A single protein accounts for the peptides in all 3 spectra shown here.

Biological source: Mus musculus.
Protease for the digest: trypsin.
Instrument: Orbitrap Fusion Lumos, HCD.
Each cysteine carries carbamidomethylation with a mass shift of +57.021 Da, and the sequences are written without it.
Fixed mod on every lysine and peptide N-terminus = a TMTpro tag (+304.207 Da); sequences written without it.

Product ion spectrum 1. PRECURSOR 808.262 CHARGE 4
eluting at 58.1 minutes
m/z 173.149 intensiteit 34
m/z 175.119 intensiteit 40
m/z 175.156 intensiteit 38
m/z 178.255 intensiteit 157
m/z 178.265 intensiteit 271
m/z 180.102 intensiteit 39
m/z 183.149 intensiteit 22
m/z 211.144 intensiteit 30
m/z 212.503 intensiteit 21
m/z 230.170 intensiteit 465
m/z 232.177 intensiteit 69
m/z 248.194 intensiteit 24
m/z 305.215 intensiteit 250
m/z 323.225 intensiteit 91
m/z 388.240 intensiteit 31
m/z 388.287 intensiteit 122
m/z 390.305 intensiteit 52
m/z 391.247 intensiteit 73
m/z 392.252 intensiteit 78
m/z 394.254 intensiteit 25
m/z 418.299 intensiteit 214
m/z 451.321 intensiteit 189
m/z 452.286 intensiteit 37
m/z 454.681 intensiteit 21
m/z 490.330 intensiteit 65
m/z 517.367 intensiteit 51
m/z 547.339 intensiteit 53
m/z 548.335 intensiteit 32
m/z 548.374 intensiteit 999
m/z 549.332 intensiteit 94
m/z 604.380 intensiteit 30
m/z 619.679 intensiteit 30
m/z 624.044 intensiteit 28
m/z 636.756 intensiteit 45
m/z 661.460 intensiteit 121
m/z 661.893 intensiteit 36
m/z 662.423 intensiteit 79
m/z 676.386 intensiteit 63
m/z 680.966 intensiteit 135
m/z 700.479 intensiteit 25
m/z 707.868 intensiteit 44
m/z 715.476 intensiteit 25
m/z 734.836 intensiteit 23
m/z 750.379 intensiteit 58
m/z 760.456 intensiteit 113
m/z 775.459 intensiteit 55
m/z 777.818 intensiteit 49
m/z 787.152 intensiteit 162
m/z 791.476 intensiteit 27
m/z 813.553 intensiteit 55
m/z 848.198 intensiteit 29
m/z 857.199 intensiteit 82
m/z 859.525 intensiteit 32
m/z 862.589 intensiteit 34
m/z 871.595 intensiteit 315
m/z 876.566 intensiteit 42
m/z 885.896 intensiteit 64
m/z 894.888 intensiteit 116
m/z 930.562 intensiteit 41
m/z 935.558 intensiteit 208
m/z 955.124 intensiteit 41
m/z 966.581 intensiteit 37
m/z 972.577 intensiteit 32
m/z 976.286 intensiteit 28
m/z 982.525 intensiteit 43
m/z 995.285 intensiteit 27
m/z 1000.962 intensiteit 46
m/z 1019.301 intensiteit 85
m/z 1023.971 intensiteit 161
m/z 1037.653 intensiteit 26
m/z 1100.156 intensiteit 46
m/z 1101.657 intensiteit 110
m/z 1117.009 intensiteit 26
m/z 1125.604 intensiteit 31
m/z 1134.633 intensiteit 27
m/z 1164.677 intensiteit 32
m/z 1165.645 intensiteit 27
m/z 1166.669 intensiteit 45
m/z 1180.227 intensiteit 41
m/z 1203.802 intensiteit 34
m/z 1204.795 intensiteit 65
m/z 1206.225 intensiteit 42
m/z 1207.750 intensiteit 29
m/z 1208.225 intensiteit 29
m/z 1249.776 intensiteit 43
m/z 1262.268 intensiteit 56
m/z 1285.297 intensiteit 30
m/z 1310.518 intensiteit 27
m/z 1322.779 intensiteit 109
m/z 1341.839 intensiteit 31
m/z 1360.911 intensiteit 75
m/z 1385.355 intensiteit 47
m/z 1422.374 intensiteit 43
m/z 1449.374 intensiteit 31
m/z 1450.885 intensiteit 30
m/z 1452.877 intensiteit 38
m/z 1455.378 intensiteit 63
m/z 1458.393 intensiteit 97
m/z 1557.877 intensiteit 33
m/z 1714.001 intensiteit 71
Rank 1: LEEVKDKDGKPLLPK (very high)
Labelled peaks: int. PL-CO (183.149), int. PL (211.144), whole tag (305.215), a1 (390.305), b1 (418.299), y1 (451.321), int. GK (490.330), b2 (547.339), int. KD (548.335), y2 (548.374), b5(2+) (604.380), b8(3+) (624.044), y9(3+) (636.756), y3 (661.460), b6(2+) (661.893), b3 (676.386), y7(2+) (680.966), b4 (775.459), b10(3+) (787.152), b12(3+) (857.199), y5 (871.595), b13(3+) (894.888), b8(2+) (935.558), b10(2+) (1180.227), b5 (1207.750), b12(2+) (1285.297), b6 (1322.779), b13(2+) (1341.839), y7 (1360.911)

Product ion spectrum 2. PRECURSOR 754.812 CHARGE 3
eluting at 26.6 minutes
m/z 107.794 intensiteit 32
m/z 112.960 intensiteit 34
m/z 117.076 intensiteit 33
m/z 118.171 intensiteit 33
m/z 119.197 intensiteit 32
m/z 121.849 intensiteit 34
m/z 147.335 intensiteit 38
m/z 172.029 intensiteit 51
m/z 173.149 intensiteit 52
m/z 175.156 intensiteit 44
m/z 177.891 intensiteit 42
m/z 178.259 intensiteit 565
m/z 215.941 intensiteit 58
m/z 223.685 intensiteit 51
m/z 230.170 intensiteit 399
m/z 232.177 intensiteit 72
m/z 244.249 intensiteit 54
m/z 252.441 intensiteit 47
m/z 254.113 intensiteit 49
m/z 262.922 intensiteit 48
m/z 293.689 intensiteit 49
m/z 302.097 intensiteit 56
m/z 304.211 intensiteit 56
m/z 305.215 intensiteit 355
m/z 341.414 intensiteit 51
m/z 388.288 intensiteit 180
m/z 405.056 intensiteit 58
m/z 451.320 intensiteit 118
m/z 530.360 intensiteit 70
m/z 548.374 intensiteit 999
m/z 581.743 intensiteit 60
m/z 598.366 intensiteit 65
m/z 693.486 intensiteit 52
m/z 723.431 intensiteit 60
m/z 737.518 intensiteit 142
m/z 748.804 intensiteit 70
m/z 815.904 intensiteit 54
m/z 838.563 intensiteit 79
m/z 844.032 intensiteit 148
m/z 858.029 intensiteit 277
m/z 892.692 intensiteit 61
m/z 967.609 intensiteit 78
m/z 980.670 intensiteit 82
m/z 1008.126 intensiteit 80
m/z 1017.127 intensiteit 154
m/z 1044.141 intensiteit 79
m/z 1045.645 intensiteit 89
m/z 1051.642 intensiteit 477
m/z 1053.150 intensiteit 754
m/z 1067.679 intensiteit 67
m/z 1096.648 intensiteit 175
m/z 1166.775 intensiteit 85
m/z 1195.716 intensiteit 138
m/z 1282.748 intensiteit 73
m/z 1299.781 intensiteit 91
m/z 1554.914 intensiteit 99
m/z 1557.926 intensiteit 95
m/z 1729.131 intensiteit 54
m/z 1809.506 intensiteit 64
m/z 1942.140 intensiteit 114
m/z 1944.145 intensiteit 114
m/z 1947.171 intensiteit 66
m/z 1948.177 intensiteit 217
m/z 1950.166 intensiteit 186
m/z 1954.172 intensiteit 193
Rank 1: KTEEVSKPK (very high)
Labelled peaks: whole tag (305.215), y1 (451.320), y2-H2O (530.360), y2 (548.374), b5(2+) (598.366), b1 (737.518), prec-H2O(3+) (748.804), b2 (838.563), b7(2+) (858.029), b3 (967.609), y3 (980.670), b4 (1096.648), y5 (1166.775), b5 (1195.716), b6 (1282.748)

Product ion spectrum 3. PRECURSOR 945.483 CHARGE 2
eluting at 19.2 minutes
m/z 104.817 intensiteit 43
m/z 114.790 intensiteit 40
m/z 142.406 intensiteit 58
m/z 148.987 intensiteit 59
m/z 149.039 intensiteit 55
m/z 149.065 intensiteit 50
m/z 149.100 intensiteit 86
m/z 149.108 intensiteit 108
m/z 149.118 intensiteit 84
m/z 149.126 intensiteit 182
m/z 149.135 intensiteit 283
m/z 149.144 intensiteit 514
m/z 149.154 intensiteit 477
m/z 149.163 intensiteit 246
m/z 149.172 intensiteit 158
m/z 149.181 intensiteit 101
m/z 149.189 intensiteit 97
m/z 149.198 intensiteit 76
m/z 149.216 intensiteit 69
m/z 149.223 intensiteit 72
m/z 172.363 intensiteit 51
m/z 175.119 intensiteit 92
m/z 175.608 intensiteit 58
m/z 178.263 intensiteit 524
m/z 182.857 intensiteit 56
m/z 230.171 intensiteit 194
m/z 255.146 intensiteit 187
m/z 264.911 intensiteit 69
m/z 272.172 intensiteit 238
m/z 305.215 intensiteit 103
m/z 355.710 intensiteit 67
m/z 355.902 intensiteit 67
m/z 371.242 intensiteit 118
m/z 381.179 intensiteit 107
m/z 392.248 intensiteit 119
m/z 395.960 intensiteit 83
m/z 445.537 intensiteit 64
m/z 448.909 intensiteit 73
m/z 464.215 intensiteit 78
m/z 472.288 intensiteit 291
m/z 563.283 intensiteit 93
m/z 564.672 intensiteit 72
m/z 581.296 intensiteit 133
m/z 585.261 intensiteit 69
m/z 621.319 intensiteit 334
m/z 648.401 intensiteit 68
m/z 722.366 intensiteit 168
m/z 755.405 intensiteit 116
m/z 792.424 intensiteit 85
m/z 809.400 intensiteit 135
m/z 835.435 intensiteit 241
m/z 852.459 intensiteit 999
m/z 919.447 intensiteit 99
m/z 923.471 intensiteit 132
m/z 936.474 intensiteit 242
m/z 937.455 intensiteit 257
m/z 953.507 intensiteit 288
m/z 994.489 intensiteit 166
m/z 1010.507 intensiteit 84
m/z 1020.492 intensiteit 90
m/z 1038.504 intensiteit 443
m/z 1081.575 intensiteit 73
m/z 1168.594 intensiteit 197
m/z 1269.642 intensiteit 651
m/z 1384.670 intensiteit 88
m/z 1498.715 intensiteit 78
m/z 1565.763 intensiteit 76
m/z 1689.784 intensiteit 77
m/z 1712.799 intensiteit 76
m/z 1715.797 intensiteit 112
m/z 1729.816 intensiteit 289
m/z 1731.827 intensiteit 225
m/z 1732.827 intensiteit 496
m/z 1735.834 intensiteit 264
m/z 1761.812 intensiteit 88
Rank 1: SNDTSQTPPGETVPR (very high)
Labelled peaks: y1 (175.119), y2-NH3 (255.146), y2 (272.172), whole tag (305.215), y3 (371.242), int. PPGE (381.179), b1 (392.248), y4 (472.288), int. PPGETV (581.296), b3 (621.319), b4 (722.366), y7 (755.405), b5 (809.400), y8-NH3 (835.435), y8 (852.459), b6-H2O (919.447), prec-H2O(2+) (936.474), b6 (937.455), y9 (953.507), a7 (1010.507), b7-H2O (1020.492), b7 (1038.504), y10 (1081.575), y11 (1168.594), y12 (1269.642), y13 (1384.670), y14 (1498.715)

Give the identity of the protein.
Calpastatin (Cast, P51125).

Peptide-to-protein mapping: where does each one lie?
SNDTSQTPPGETVPR (473-487), LEEVKDKDGKPLLPK (561-575), KTEEVSKPK (772-780).

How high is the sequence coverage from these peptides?
39 of 788 residues (5%).